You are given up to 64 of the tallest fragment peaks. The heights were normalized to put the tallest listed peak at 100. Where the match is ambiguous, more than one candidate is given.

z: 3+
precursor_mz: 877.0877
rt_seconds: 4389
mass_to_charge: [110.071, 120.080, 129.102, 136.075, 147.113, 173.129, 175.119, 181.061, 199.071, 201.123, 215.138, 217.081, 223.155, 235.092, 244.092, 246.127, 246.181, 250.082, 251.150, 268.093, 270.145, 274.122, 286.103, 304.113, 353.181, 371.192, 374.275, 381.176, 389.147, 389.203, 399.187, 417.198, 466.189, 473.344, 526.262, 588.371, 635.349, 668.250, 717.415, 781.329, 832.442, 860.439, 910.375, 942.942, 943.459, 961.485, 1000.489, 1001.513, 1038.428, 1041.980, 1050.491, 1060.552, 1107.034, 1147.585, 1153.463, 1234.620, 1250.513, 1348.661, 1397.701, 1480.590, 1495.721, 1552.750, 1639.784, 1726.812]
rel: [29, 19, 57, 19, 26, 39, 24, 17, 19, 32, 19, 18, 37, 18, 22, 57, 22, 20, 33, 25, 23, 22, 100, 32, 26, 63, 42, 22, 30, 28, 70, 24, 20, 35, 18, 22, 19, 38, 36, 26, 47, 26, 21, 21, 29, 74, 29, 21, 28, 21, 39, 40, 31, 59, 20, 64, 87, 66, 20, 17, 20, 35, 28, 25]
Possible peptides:
- ESSIITNGTSSGFNSSVEDEDVKVK, 99%
Theoretical neutral mass: 2628.2402 Da
Bonds covered: 21 of 24
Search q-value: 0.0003
Protein's organism: Saccharomyces cerevisiae
Stretches of unproven order: E1-S2, T6-N7, G8-T9
Annotated peaks: imm F at 120.080, y1-H2O at 129.102, y1 at 147.113, internal SI-CO at 173.129, b2-H2O at 199.071, internal SI at 201.123, internal IT at 215.138, b2 at 217.081, y2 at 246.181, b3-H2O at 286.103, b3 at 304.113, y3 at 374.275, a4 at 389.203, b4-H2O at 399.187, b4 at 417.198, y4 at 473.344, y5 at 588.371, y6 at 717.415, y7 at 832.442, y18++ at 942.942, y8 at 961.485, y20-NH3++ at 1041.980, y20++ at 1050.491, y9 at 1060.552, y21++ at 1107.034, y10 at 1147.585, y11 at 1234.620, y12 at 1348.661, y13 at 1495.721, y14 at 1552.750, y15 at 1639.784, y16 at 1726.812

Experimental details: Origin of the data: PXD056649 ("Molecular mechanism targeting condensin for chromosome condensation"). Species of origin: Saccharomyces cerevisiae. Sample details: material: recombinant full-length Sgo1 with condensin holo-complex; treatment: BS3 crosslinking; extract: gel band, GluC then trypsin digest. Enzyme: trypsin. The instrument was Orbitrap Fusion Lumos.